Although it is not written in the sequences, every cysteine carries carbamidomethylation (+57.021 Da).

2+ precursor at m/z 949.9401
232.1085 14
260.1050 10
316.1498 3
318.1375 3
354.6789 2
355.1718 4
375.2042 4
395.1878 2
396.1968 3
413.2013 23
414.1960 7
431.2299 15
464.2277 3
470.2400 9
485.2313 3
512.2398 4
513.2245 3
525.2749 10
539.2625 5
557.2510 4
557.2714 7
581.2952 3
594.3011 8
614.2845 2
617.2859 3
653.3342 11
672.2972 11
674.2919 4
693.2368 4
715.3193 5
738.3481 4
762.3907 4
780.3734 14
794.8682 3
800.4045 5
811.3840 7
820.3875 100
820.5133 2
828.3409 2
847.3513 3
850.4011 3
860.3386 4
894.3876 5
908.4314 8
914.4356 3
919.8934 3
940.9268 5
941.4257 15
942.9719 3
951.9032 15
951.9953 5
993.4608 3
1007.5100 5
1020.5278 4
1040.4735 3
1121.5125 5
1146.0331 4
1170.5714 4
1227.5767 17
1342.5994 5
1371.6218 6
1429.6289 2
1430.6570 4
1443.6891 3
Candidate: CVPLSDPESNFQGLQAH [confident, 99%]
Formula: C81H123N23O28S; Theoretical neutral mass: 1897.8629 Da; Precursor mass error: +1.5 ppm; Matched intensity: 59%; Cleavages seen: 9 of 16; Source protein: GDH/6PGL endoplasmic bifunctional protein (H6PD, O95479); Protein positions: 623-639; Observed mass: 1897.866 Da; Order not shown by the fragments: C1-V2, P3-L4, P7-S9, G13-L14, Q15-H17
Annotation:
- y3, 355.1718
- y5, 525.2749
- y6, 653.3342
- y7, 800.4045
- y8, 914.4356
- y11, 1227.5767
- y11^2, 614.2845
- y12, 1342.5994
- y13, 1429.6289
- y13^2, 715.3193
- y15^2, 820.3875
- b2, 260.1050
- b4, 470.2400
- b5, 557.2714
- b6, 672.2972
- y10-17^2, 557.2510
- y15-18^2, 811.3840
- b5-18, 539.2625
- a2, 232.1085
- p-18^2, 940.9268
- p-17^2, 941.4257
- internal-LSD, 316.1498
- internal-PLSD, 413.2013

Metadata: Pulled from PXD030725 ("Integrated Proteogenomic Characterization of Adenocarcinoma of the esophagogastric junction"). In terms of species, the sample is from Homo sapiens. Sample details: material: esophagogastric junction tissue. Proteins were digested with trypsin. The instrument used was autoflex.